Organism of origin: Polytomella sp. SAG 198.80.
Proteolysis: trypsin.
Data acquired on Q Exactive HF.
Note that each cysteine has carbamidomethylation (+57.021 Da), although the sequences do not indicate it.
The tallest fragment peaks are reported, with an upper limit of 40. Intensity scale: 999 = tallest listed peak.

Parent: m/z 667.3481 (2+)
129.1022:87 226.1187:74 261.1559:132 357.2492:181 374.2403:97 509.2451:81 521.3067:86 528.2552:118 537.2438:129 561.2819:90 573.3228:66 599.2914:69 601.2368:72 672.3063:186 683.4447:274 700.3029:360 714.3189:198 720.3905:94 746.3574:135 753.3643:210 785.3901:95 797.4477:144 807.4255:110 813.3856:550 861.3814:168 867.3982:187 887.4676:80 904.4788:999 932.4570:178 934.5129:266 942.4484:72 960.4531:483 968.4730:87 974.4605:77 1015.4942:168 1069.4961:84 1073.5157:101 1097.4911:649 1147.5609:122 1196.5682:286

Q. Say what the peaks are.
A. 261.1559 is y2 +NK, 374.2403 is y3 +L, 521.3067 is y4 +F, 797.4477 is y6 +YL, 934.5129 is y7 +H, 537.2438 is b5, 700.3029 is b6 +Y, 813.3856 is b7 +L, 960.4531 is b8 +F, 129.1022 is y1-H2O, 942.4484 is b8-H2O, 509.2451 is a5, 672.3063 is a6, 785.3901 is a7, 932.4570 is a8, 561.2819 is internal HYLF

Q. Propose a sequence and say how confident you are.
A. VDGQHYLFLNK
Estimated confidence: 0.99
Other contenders: nothing close

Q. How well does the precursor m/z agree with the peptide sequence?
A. theoretical_mz=667.3486; error=-0.7 ppm.

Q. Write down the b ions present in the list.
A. b5, b6, b7 and b8.